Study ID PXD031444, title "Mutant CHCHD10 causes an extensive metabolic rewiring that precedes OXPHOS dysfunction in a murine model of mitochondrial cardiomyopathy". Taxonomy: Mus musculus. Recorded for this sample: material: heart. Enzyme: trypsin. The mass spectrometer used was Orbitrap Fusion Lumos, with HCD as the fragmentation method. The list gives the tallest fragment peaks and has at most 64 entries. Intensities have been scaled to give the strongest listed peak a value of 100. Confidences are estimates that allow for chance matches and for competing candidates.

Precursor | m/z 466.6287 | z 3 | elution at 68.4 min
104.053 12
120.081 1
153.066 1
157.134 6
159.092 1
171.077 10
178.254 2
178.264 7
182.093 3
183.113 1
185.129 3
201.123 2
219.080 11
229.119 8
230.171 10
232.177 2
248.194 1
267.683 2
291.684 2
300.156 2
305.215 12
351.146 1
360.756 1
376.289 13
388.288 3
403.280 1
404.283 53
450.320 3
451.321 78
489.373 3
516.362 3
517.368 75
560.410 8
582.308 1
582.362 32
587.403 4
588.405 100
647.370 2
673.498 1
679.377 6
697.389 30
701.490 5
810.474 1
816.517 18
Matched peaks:
451.32	y1
582.36	y2
291.68	y2++
697.39	y3
810.47	y4
404.28	b1
517.37	b2
588.41	b3
701.49	b4
816.52	b5
679.38	y3-H2O
376.29	a1
489.37	a2
560.41	a3
673.50	a4
157.13	internal LA-CO
185.13	internal LA
201.12	internal ID-CO
229.12	internal ID
300.16	internal AID
104.05	imm(M)
305.22	cleaved tag
Candidates, best first:
1. (tmtpro)-VLAIDMK(tmtpro), probability 98%
Modifications: a TMTpro tag on the N-terminus and a TMTpro tag on K7; Mass error: +2.4 ppm; Protein's organism: Mus musculus; Order not fixed by the main ion series: none